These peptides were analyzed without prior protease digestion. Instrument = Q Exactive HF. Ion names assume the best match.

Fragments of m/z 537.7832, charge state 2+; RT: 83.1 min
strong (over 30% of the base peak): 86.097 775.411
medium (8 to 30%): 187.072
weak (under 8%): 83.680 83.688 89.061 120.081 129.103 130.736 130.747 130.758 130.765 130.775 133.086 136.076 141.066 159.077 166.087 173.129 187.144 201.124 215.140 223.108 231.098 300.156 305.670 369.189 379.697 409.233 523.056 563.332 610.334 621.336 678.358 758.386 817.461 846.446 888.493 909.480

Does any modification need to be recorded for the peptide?
Modifications to report: none.

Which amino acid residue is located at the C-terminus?
The residue is phenylalanine (F).

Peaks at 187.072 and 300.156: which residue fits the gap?
Spacing 113.084 -> leucine or isoleucine (L/I), residue mass 113.084.

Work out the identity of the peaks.
166.087 y_1
563.332 y_4
678.358 y_5
775.411 y_6
888.493 y_7
187.072 b_2
300.156 b_3
909.480 b_8
758.386 y_6-NH3
379.697 y_6-NH3^2+
159.077 a_2
369.189 internal PDR
610.334 internal PDRLQ
86.097 imm. L/I
120.081 imm. F

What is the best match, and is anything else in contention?
GEIPDRLQF
Confidence: 99%

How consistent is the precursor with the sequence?
By calculation the m/z is 537.7826, which means an error of +1.2 ppm.

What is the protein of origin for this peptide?
26S proteasome non-ATPase regulatory subunit 3 (PSMD3, O43242), residues 340 to 348.